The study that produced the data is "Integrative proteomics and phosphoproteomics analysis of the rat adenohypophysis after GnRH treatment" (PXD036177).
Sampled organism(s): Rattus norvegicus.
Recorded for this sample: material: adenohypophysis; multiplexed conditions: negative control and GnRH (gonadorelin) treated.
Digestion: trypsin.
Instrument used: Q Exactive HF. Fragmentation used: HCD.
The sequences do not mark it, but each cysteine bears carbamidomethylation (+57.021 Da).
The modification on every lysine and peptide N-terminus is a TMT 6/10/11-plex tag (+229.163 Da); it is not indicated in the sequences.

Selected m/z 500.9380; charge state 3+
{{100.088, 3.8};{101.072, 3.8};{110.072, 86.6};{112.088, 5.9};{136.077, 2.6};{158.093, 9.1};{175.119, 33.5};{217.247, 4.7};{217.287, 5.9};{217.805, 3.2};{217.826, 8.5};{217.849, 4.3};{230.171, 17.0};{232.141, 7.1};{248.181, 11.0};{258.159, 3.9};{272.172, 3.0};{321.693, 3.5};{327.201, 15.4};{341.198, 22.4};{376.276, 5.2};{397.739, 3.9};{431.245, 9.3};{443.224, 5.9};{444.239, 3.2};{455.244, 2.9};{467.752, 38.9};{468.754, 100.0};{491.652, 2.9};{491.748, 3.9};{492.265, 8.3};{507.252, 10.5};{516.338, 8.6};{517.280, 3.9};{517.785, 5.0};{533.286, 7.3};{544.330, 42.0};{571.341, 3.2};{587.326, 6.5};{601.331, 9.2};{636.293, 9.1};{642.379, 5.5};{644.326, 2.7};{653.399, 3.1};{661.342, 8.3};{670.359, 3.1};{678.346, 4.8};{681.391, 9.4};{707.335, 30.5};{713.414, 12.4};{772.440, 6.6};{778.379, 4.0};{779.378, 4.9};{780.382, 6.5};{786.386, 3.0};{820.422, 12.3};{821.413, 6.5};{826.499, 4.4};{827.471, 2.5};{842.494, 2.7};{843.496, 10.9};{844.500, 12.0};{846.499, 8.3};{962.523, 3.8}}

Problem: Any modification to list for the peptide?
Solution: No, none.

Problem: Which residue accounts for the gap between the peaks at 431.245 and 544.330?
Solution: The distance between the peaks is 113.085, which fits the residue mass of leucine or isoleucine (L/I), 113.084.

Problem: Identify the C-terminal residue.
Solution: R = arginine.

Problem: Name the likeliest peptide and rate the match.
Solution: SNLHIAESTSGR - near certain

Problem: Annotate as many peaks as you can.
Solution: imm. H at 110.07; imm. R-NH3 at 112.09; y1-NH3 at 158.09; y1 at 175.12; tag ion at 230.17; y2 at 232.14; b4 2+ at 341.20; b5 2+ at 397.74; b2 at 431.25; y5 at 507.25; a3 at 516.34; b3 at 544.33; y6 at 636.29; b4 at 681.39; y7 at 707.34; y8 at 820.42

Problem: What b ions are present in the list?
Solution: b2, b3, b4 and b5.